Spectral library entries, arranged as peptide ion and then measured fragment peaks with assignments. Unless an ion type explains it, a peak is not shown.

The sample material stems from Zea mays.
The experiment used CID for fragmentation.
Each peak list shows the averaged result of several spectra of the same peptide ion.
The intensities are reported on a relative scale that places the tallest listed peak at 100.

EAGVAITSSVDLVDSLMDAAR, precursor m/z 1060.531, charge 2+
    317.1857 26 "y3"
    339.1596 27 "b4-H2O"
    410.1957 40 "b5-H2O"
    428.2085 87 "b5"
    432.2168 19 "y4"
    513.2919 35 "a6"
    523.2789 32 "b6-H2O"
    541.2892 100 "b6"
    624.3225 29 "b7-H2O"
    642.3357 37 "b7"
    676.3332 25 "y6"
    711.3484 24 "b8-H2O"
    729.3695 39 "b8"
    763.3625 54 "y7"
    798.3931 21 "b9-H2O"
    846.9189 16 "y16(2+)"
    878.3910 99 "y8"
    897.4506 52 "b10-H2O"
    915.4582 33 "b10"
    977.4597 36 "y9"
    1051.5118 18 "parent-H2O(2+)"
    1090.5448 23 "y10"
    1205.5690 62 "y11"
    1224.6266 17 "b13-H2O"
    1304.6433 17 "y12"
    1391.6729 21 "y13"
Est. probability: 99%

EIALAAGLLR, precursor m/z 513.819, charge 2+
    215.1350 12 "a2"
    225.1196 2 "b2-H2O"
    243.1292 6 "b2"
    271.1702 2 "y2-NH3"
    288.1983 1 "y2"
    296.1557 6 "b3-H2O"
    314.1650 9 "b3"
    384.2556 2 "y3-NH3"
    399.2522 2 "a4"
    401.2819 2 "y3"
    409.2365 5 "b4-H2O"
    427.2491 2 "b4"
    441.2761 2 "y4-NH3"
    458.3012 20 "y4"
    480.2742 3 "b5-H2O"
    498.2883 1 "b5"
    529.3370 48 "y5"
    583.3475 3 "y6-NH3"
    600.3728 96 "y6"
    696.4358 2 "y7-NH3"
    713.4558 48 "y7"
    767.4675 2 "y8-NH3"
    784.4922 100 "y8"
    897.5790 2 "y9"
Est. probability: 99%

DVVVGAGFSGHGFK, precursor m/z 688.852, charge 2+
    187.1036 6 "a2"
    215.0990 13 "b2"
    314.1647 33 "b3"
    351.1952 4 "y3"
    413.2336 6 "b4"
    414.2301 3 "b4 isotope"
    470.2518 6 "b5"
    482.7279 6 "y10(2+)"
    488.2545 6 "y4"
    513.2949 2 "a6"
    532.2617 10 "y11(2+)"
    541.2887 3 "b6"
    545.2738 9 "y5"
    581.7937 8 "y12(2+)"
    632.3049 16 "y6"
    779.3725 11 "y7"
    836.3924 43 "y8"
    907.4287 22 "y9"
    946.4375 7 "y10-H2O"
    964.4496 100 "y10"
    1045.5034 3 "y11-H2O"
    1063.5175 45 "y11"
    1162.5850 10 "y12"
Est. probability: 99%